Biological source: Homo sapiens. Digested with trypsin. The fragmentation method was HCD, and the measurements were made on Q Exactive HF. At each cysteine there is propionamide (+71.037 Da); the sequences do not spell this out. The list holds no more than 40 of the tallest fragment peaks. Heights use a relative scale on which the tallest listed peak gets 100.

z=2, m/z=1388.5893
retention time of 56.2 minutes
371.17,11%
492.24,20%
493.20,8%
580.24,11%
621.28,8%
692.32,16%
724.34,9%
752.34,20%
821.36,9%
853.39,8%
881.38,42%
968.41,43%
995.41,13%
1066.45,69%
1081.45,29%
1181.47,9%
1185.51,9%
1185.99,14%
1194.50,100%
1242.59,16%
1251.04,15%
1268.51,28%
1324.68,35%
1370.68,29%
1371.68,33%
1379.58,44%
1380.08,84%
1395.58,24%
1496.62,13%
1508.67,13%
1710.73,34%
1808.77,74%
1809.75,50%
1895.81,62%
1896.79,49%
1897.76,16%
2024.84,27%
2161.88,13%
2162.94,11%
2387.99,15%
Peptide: CTLPEHESPSQDISDACEAESTER
P(correct): 99%
Also possible: none
Chemical formula: C110H174N32O48S2; Monoisotopic mass: 2775.1600 Da; Precursor error: +1.5 ppm; Share of listed intensity explained: 77%; Cleavages seen: 16 of 23; Order taken from the database: C1-T2, P4-E5, P9-Q11, S21-R24
Annotation:
492.24  y4
621.28  y5
692.32  y6
821.36  y7
995.41  y8
1066.45  y9
1181.47  y10
1268.51  y11
1496.62  y13
1808.77  y16
1895.81  y17
2024.84  y18
2161.88  y19
1081.45  y19++
2387.99  y21
1194.50  y21++
1251.04  y22++
752.34  b6
881.38  b7
968.41  b8
1395.58  b12
1508.67  b13
1710.73  b15
1185.99  y21-NH3++
371.17  b3-H2O
724.34  a6
853.39  a7
1379.58  p-H2O++
1380.08  p-NH3++
580.24  PEHES internal